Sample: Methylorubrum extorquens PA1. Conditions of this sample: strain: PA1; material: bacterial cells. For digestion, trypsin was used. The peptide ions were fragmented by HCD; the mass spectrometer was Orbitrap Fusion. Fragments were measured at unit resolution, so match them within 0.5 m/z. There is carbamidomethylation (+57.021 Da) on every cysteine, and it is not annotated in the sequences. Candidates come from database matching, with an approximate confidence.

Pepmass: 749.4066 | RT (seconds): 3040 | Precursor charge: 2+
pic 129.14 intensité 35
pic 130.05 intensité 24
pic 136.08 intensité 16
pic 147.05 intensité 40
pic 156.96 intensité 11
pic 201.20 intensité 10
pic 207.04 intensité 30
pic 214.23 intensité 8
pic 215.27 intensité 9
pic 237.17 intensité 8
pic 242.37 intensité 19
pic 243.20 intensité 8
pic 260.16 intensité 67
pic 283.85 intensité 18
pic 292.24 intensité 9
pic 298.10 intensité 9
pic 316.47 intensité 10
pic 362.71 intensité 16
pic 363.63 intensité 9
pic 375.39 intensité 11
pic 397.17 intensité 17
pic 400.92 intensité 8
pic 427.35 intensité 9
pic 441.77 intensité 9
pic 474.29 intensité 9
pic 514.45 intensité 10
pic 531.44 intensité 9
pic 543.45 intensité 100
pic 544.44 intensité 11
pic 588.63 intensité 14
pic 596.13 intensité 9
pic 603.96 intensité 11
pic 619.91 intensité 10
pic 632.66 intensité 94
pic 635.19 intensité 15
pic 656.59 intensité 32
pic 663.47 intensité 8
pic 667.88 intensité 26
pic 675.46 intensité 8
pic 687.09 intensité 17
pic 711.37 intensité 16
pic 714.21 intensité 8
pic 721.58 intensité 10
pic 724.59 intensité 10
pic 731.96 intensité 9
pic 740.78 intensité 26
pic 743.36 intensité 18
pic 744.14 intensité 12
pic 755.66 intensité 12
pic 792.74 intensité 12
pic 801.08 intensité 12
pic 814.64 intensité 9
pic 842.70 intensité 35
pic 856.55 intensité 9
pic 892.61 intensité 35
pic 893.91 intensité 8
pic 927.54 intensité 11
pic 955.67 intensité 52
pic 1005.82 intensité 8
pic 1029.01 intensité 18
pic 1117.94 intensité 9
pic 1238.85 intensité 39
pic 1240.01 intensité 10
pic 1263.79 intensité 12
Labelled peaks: 147.05 -> y1 +K; 260.16 -> y2 +L; 375.39 -> y3 +D; 543.45 -> y5 +PA; 656.59 -> y6 +L; 755.66 -> y7 +V; 892.61 -> y8 +H; 1005.82 -> y9 +I; 603.96 -> y12^2 +GGS; 1263.79 -> y13 +G; 632.66 -> y13^2; 292.24 -> b3 +YAG; 743.36 -> b8; 842.70 -> b9 +V; 955.67 -> b10 +L; 1238.85 -> b13 +PAD; 129.14 -> y1-H2O; 242.37 -> y2-H2O; 207.04 -> a2; 740.78 -> prec-H2O^2; 544.44 -> y5 M+1; 1240.01 -> b13 M+1
Best match: YAGGGSIHVLPADLK
How sure: 99%
Mods: none | Matched intensity: 59% | Bond coverage: 10 of 14 | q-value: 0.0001 | Taxon: Methylorubrum extorquens